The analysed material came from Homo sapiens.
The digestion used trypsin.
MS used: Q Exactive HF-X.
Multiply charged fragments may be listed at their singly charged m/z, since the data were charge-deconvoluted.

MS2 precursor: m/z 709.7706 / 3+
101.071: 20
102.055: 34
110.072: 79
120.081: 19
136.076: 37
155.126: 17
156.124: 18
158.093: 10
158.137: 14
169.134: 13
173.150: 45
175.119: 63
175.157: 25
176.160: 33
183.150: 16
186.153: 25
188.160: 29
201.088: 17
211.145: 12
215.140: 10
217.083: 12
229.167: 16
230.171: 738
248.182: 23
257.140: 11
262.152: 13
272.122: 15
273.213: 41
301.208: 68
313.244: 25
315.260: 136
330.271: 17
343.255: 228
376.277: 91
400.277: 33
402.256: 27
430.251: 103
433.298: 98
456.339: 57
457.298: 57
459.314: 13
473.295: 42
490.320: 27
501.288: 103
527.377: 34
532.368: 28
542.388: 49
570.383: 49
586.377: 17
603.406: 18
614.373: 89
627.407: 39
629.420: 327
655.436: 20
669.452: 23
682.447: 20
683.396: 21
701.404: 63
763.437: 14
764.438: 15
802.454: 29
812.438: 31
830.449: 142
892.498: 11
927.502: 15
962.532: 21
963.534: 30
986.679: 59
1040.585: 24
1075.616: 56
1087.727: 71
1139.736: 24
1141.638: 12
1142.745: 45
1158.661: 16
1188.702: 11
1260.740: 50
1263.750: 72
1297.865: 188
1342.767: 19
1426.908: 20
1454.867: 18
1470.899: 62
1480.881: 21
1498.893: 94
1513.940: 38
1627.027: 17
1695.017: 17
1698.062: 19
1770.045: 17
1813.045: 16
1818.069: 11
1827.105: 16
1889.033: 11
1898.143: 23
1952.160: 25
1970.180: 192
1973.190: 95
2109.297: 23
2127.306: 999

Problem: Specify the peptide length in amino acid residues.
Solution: Residues: 14.

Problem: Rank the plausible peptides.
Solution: (tmt)-AEALSEPLTK(tmt)PVGK(tmt)
Confidence: 99%

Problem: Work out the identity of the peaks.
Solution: 102.055 E immonium | 230.171 cleaved tag | 273.213 a_1 | 301.208 b_1 | 376.277 y_1 | 402.256 a_2 | 430.251 b_2 | 433.298 y_2 | 473.295 a_3 | 501.288 b_3 | 532.368 y_3 | 586.377 a_4 | 614.373 b_4 | 629.420 y_4 | 655.436 int TK(tmt)PV | 669.452 int PLTK(tmt) | 683.396 b_5-H2O | 701.404 b_5 | 802.454 a_6 | 812.438 b_6-H2O | 830.449 b_6 | 927.502 b_7 | 986.679 y_5 | 1040.585 b_8 | 1087.727 y_6 | 1141.638 b_9 | 1297.865 y_8 | 1426.908 y_9 | 1470.899 a_10 | 1480.881 b_10-H2O | 1498.893 b_10 | 1513.940 y_10 | 1627.027 y_11 | 1695.017 b_12 | 1698.062 y_12 | 1827.105 y_13 | 2127.306 precursor

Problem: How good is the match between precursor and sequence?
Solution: Calculated m/z: 709.7713; error: -0.9 ppm.